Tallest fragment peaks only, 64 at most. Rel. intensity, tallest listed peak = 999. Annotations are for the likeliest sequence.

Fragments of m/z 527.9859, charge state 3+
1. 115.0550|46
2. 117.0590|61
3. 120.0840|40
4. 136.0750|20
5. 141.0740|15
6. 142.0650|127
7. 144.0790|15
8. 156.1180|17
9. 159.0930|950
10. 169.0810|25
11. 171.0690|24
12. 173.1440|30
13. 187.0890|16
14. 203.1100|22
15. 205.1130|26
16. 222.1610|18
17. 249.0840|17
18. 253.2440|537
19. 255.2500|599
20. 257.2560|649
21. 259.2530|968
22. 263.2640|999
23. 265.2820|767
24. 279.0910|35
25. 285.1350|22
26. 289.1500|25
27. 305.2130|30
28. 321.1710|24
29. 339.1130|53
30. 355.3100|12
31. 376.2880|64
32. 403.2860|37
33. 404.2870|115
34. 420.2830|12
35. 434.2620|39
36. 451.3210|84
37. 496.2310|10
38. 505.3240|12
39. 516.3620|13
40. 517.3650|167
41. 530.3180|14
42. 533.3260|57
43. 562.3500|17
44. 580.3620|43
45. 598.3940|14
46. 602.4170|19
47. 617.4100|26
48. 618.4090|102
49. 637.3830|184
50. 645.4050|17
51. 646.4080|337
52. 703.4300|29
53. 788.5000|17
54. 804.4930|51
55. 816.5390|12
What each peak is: 159.0930 immonium W; 646.4080 b3; 637.3830 y3; 517.3650 b2; 404.2870 b1; 618.4090 a3; 451.3210 y1; 376.2880 a1; 580.3620 y2; 305.2130 intact tag; 562.3500 y2-H2O
ID: (tmtpro)-VLEWIGEK(tmtpro) (fairly high, 95%)
Elemental formula: C62[13C]14H122N12[15N]4O19
Mass error: -4.1 ppm
Bond coverage: 6 of 7
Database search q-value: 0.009
Measured neutral mass: 1580.936 Da

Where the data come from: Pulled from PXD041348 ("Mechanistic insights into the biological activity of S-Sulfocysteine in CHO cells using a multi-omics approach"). Organism: Cricetulus griseus. Sample details: run type: fraction series; strain: CHO-K1 GS; material: cells; extract: tryptic peptides, high pH reversed-phase fraction; fraction: fraction 3. Protein cleavage by trypsin. The peptides were measured on timsTOF Pro.